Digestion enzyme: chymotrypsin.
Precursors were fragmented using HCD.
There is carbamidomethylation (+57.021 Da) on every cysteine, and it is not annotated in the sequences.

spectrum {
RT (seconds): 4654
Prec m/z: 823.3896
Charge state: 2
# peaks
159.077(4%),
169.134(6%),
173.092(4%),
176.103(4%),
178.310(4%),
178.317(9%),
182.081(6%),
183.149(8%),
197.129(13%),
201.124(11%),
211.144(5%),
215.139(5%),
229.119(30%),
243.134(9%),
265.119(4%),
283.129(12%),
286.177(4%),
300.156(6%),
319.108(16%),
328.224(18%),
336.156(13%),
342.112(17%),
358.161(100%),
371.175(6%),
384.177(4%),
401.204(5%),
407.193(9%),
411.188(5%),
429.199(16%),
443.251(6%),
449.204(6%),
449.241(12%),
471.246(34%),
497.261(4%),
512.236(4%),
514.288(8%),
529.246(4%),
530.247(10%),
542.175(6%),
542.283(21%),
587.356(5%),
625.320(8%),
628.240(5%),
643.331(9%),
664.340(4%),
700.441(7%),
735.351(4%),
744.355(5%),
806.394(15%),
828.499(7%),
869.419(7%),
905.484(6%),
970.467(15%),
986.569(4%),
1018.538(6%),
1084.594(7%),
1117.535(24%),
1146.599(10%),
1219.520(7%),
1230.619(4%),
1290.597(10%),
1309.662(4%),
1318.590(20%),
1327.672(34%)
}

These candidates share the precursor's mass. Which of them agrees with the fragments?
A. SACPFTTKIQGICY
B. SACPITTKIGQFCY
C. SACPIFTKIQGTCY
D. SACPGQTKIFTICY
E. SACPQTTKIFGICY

C, namely SACPIFTKIQGTCY.

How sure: confident, 99%
Fragment matches:
mz,ion
159.077,b2
182.081,y1
319.108,b3
342.112,y2
371.175,CPI internal
529.246,b5
587.356,PIFTK internal
628.240,y5
664.340,y11^2
700.441,PIFTKI internal
735.351,y12-18^2
744.355,y12^2
869.419,y7
970.467,y8
1018.538,b9
1117.535,y9
1146.599,b10
1230.619,y10
1309.662,y11-18
1327.672,y11